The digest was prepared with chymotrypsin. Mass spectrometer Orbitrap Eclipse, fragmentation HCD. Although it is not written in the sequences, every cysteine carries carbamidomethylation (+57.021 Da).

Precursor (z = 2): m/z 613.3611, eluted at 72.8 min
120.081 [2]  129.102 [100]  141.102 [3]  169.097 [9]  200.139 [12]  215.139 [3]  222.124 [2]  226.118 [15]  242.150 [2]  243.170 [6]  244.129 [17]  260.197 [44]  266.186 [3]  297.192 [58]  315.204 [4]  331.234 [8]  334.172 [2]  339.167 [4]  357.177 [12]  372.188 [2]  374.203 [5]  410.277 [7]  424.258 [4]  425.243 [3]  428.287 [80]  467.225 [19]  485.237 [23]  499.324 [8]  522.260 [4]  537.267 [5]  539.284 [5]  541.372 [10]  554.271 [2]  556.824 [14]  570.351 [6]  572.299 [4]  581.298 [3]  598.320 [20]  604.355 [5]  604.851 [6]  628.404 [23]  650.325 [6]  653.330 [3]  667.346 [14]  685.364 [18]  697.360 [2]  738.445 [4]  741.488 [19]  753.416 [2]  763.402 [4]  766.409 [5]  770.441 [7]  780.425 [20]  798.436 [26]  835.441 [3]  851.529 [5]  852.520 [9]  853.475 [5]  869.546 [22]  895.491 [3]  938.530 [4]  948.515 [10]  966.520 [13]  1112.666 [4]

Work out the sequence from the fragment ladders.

The neutral mass is 1224.708 Da for the 2+ precursor at m/z 613.3611.

y series, C-terminal end first, starting from the mass of water plus a proton (19.018):
y2 260.197: +241.179 = maybe K + L/I; order not shown
y3 331.234: +71.037 = A
y4 428.287: +97.053 = P
y5 541.372: +113.085 = L/I
y6 628.404: +87.032 = S
y7 741.488: +113.084 = L/I
y8 869.546: +128.058 = Q
y10 1112.666: +243.120 = maybe D + K, or G + W, or R + S; order not shown
Difference between MH+ and the last y ion: 113.05 = A with the terminal +42.01

Starting from a proton (1.007), the b series reads from the N-terminus:
b? 357.177: +356.170 = an unassigned stretch
b? 485.237: +128.060 = Q
b? 598.320: +113.083 = L/I
b? 798.436: +200.116 = maybe L/I + S, or T + V; order not shown
b? 895.491: +97.055 = P
b? 966.520: +71.029 = A
Spacing between the final b ion and MH+ minus water: 241.18 = maybe K + L/I; order not shown

These steps get as far as [Acetyl]-A[243.120 Da]QLSLPA[241.179 Da], leaving the gaps open. L stands for leucine or isoleucine, which have the same mass.

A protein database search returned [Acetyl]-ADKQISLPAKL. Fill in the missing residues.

DK accounts for the 243.120 gap (calc. 243.122).
KL accounts for the 241.179 gap (calc. 241.179).
Whole peptide: calculated 1224.708 Da, measured 1224.708.

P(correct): 0.99
Interpreted peaks: internal PA-CO = 141.102, internal PA = 169.097, internal AK = 200.139, internal QI = 242.150, y2-NH3 = 243.170, internal DK = 244.129, y2 = 260.197, internal PAK = 297.192, y3 = 331.234, b6-H2O++ = 334.172, b3-H2O = 339.167, b3 = 357.177, internal DKQ = 372.188, y4-H2O = 410.277, y4 = 428.287, b4-H2O = 467.225, b4 = 485.237, y9++ = 499.324, y5 = 541.372, b5-NH3 = 581.298, b5 = 598.320, prec-H2O++ = 604.355, prec-NH3++ = 604.851, y6 = 628.404, b6-H2O = 667.346, y7 = 741.488, a7 = 770.441, b7-H2O = 780.425, b7 = 798.436, y8-H2O = 851.529, y8-NH3 = 852.520, y8 = 869.546, b8 = 895.491, a9 = 938.530, b9-H2O = 948.515, b9 = 966.520, y10 = 1112.666